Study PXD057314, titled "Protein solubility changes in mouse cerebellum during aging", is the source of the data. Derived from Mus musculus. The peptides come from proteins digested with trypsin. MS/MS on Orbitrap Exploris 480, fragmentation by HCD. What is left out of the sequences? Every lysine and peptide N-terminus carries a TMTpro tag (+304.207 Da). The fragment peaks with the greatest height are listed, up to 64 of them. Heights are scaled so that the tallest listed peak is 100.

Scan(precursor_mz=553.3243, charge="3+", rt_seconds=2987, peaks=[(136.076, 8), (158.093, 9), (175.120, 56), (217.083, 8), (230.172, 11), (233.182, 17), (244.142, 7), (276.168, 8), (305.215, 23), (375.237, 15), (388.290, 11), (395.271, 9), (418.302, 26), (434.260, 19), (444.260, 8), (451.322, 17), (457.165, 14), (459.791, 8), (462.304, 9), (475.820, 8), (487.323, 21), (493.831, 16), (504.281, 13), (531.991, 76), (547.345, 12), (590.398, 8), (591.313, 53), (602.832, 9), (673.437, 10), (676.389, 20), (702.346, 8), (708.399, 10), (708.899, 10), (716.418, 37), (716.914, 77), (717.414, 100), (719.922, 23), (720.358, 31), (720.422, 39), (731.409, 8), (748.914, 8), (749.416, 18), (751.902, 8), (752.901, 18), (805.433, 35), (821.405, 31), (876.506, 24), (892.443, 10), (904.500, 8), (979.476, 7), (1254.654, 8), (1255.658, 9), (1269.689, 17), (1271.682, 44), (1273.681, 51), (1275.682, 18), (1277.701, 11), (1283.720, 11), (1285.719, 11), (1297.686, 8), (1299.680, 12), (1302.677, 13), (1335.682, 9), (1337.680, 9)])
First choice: ELEEVM(ox)KR - fairly high, 90%
Modified residues: oxidation on M6
Elemental formula: C59[13C]14H126N14[15N]4O22S
Theoretical neutral mass: 1656.9366 Da
Precursor error: +8.7 ppm
Matched intensity: 23%
Cleavages seen: 6 of 7
Species: Mus musculus
Observed mass: 1656.951 Da
Peak annotations: 175.120: y1; 434.260: b1; 547.345: b2; 676.389: b3; 805.433: b4; 904.500: b5; 158.093: y1-NH3; 590.398: y2-NH3; 876.506: a5; 531.991: parent-CH4SO³⁺; 305.215: cleaved tag